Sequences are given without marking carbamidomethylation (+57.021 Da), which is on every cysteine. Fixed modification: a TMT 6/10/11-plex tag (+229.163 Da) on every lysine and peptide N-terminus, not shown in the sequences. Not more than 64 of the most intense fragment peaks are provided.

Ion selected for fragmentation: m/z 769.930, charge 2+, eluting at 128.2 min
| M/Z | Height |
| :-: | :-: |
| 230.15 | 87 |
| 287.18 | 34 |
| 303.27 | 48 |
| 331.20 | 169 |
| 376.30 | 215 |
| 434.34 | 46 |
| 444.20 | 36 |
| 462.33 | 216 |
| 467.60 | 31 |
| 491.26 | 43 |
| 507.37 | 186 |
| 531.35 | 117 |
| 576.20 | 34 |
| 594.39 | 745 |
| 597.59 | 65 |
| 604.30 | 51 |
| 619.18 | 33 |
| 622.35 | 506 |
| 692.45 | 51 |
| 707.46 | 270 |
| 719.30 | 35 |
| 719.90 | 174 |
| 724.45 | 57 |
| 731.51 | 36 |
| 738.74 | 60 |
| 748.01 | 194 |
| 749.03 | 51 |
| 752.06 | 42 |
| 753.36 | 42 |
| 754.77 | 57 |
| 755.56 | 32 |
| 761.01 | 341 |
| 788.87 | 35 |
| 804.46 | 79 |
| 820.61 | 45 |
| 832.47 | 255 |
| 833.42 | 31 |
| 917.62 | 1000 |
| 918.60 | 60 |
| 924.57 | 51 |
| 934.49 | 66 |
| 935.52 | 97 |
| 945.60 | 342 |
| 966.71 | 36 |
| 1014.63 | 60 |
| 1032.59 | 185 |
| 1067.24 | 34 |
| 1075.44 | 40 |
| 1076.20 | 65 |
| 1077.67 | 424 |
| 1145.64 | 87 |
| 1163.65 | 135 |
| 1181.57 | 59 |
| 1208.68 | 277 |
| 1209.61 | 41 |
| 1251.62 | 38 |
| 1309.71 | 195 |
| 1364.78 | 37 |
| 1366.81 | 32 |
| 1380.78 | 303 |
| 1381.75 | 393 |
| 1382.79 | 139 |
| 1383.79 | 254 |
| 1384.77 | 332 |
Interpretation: TMCPLLSMK, probability 0.99
Modified residues: only the fixed ones
Molecular formula: C61[13C]8H121N13[15N]2O17S3
Calculated monoisotopic mass: 1537.8436 Da
Share of listed intensity explained: 63%
Bond coverage: 8 of 8
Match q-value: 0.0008
Protein match: Condensin complex subunit 2 (NCAPH, Q15003)
Labelled peaks: 917.62 (y6); 594.39 (y3 or a3); 622.35 (b3); 1077.67 (y7); 945.60 (b6); 761.01 (p-H2O++); 1208.68 (y8); 707.46 (y4); 832.47 (b5); 462.33 (b2); 376.30 (y1); 507.37 (y2); 1032.59 (b7); 331.20 (b1); 1163.65 (b8); 1145.64 (b8-H2O); 804.46 (a5); 918.60 (y6 isotope); 1014.63 (b7-H2O); 604.30 (b3-H2O); 303.27 (a1); 434.34 (a2); 820.61 (y5); 1209.61 (y8 isotope); 444.20 (b2-H2O); 719.30 (b4); 833.42 (b5 isotope)

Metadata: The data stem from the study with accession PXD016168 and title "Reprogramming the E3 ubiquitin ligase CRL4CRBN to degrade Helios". Species of origin: Homo sapiens. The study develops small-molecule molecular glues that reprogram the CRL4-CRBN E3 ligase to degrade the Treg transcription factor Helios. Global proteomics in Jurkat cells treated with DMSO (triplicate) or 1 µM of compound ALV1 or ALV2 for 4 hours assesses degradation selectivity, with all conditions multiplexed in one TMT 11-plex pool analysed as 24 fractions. Sample details: run type: fraction series; strain: Jurkat; material: cells; health: T-cell acute lymphoblastic leukemia cell line; time: 4 hours; tmt channels: vehicle (DMSO) x3, ALV1 1 µM, ALV2 1 µM; fraction: 23. The digest was prepared with trypsin. Precursors were fragmented using CID; instrument: Orbitrap Fusion Lumos. Fragment masses are of low resolution, good to about 0.5 m/z.